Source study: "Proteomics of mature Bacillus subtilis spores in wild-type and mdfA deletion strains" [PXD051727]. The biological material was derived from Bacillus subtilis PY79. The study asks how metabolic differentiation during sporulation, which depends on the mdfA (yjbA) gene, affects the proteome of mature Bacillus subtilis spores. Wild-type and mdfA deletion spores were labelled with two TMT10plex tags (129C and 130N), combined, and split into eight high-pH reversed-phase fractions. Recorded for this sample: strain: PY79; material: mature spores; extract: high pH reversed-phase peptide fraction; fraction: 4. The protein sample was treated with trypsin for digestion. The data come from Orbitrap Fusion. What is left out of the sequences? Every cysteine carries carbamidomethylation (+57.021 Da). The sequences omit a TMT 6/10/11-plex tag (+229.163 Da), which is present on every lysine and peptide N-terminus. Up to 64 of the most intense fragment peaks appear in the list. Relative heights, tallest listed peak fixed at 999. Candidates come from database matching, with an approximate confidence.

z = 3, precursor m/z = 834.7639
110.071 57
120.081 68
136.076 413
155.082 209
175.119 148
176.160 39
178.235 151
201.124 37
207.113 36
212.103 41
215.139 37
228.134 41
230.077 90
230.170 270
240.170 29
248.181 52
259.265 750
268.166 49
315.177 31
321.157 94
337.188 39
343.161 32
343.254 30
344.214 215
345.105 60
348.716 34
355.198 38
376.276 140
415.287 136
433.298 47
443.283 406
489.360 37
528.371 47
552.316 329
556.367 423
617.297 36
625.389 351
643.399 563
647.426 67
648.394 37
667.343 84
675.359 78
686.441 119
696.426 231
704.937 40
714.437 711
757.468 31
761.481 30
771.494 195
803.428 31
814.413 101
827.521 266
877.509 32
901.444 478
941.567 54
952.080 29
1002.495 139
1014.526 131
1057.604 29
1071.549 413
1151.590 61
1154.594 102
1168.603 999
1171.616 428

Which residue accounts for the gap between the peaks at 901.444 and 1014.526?
The gap comes to 113.082. The residue that fits is leucine or isoleucine (L/I), residue mass 113.084.

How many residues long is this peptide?
Number of residues: 20.

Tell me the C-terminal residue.
Arginine, symbol R.

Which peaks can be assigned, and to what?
{"1168.603": "y10+", "714.437": "b5+", "643.399": "b4+", "901.444": "y7+", "1171.616": "b9+", "556.367": "b3+", "136.076": "imm. Y", "1071.549": "y9+", "443.283": "b2+", "625.389": "b4-H2O+", "552.316": "y4+", "230.170": "intact tag", "827.521": "b6+", "696.426": "b5-H2O+", "344.214": "b1+", "155.082": "int. PG", "175.119": "y1+", "415.287": "a2+", "1014.526": "y8+", "686.441": "a5+", "1154.594": "b9-NH3+", "814.413": "y6+", "321.157": "y2-NH3+", "230.077": "int. ND", "667.343": "y5+", "120.081": "imm. F", "345.105": "int. NDD", "941.567": "b7+", "268.166": "int. PGL", "528.371": "a3+", "228.134": "int. LN", "355.198": "int. PGLS", "201.124": "int. LS", "215.139": "int. TI", "617.297": "int. PGLSFD", "343.161": "int. LND"}

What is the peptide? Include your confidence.
NVLSALNDDYPGLSFDTIYR
Match probability: 99%

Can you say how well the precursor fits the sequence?
The expected m/z is 834.7620, making the error +2.3 ppm.

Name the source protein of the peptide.
Zinc-specific metallo-regulatory protein (zur, P54479), residues 39 to 58.

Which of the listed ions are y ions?
y1, y4, y5, y6, y7, y8, y9 and y10.

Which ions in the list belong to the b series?
b1, b2, b3, b4, b5, b6, b7 and b9.